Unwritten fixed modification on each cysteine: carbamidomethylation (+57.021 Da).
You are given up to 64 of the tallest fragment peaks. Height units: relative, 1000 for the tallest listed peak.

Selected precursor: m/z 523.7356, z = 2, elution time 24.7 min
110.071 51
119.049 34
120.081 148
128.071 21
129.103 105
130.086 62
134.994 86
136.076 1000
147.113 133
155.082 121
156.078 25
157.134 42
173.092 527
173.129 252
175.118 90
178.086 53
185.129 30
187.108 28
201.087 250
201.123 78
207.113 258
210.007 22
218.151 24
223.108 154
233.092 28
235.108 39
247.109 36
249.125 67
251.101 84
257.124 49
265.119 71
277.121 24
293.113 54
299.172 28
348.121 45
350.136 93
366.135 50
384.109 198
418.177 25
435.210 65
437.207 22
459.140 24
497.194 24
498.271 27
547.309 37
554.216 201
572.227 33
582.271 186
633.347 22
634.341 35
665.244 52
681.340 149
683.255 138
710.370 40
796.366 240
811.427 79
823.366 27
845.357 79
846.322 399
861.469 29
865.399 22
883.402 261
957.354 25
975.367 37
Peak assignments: 120.081 [F immonium], 136.076 [Y immonium], 175.118 [y1], 223.108 [a2], 233.092 [b2-H2O], 251.101 [b2], 348.121 [b3-H2O], 366.135 [b3], 418.177 [y3-NH3], 435.210 [y3], 582.271 [y4], 681.340 [y5], 796.366 [y6], 865.399 [y7-H2O], 883.402 [y7]
Best hit: YSDVFMER
Reliability: very high
Calculated monoisotopic mass: 1045.4539 Da
Intensity explained: 38%
Bonds covered: 6 of 7
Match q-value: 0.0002
Order taken from the database: M6-E7

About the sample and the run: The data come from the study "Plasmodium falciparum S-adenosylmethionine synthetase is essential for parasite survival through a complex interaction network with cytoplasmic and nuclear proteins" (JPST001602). The peptides result from digestion with trypsin. Precursors were fragmented using HCD.